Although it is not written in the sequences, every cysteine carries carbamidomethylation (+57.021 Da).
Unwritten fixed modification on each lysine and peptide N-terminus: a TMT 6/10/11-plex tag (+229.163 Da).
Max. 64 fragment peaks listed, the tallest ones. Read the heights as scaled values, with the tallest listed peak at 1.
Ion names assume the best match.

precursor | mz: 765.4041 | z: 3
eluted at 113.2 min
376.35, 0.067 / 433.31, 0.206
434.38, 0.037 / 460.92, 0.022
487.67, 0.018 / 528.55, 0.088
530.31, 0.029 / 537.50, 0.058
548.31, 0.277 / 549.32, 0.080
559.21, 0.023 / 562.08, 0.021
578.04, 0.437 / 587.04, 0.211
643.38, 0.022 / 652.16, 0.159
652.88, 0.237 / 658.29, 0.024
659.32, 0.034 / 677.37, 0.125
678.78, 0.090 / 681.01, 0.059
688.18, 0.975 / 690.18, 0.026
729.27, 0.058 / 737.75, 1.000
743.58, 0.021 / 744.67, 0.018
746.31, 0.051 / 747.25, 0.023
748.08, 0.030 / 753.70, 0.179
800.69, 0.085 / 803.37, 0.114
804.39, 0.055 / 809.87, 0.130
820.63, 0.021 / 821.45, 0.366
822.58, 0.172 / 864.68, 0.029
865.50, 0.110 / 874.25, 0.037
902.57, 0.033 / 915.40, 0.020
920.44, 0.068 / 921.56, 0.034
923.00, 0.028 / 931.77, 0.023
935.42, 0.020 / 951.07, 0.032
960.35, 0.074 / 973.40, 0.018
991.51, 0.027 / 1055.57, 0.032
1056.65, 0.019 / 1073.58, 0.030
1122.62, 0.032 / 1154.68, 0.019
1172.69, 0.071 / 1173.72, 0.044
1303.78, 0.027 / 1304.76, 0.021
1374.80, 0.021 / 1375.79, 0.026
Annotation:
  376.35 y1
  433.31 y2
  548.31 y3
  677.37 y4
  821.45 y6
  920.44 y7
  460.92 y7²⁺
  991.51 y8
  1122.62 y9
  748.08 y13²⁺
  559.21 b3
  658.29 b4
  1073.58 b9
  537.50 b9²⁺
  1172.69 b10
  587.04 b10²⁺
  1303.78 b11
  652.16 b11²⁺
  1374.80 b12
  688.18 b12²⁺
  737.75 b13²⁺
  530.31 y3-H2O
  659.32 y4-H2O
  746.31 y5-H2O
  803.37 y6-H2O
  902.57 y7-H2O
  1055.57 b9-H2O
  528.55 b9-H2O²⁺
  1154.68 b10-H2O
  578.04 b10-H2O²⁺
  643.38 b11-H2O²⁺
  678.78 b12-H2O²⁺
  800.69 b15-H2O²⁺
  951.07 b18-H2O²⁺
  809.87 y15-H2O²⁺ or b15²⁺
  434.38 y2 isotope
  549.32 y3 isotope
  747.25 y5-H2O isotope
  822.58 y6 isotope
  921.56 y7 isotope
  1056.65 b9-H2O isotope
  1173.72 b10 isotope
  1304.76 b11 isotope
Possible sequences:
  TLDVAADGTVMAVGSEDGK: 0.99
Mods: only the fixed ones
Calculated mass: 2293.1877 Da
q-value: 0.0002
Protein: 77 kDa echinoderm microtubule-associated protein (PAPYR_3191, A0ABQ8UN01)
Location: 443-461
Taxon: Paratrimastix pyriformis

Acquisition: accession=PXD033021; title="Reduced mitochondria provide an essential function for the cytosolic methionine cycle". Species sampled: Paratrimastix pyriformis. The sample: material: cells; tmt channels: differential centrifugation subcellular fractions (LOPIT). Proteins were cut into peptides with trypsin. Fragmentation by CID; spectra measured on Orbitrap Fusion. MS2 resolution: low (0.5 m/z tolerance).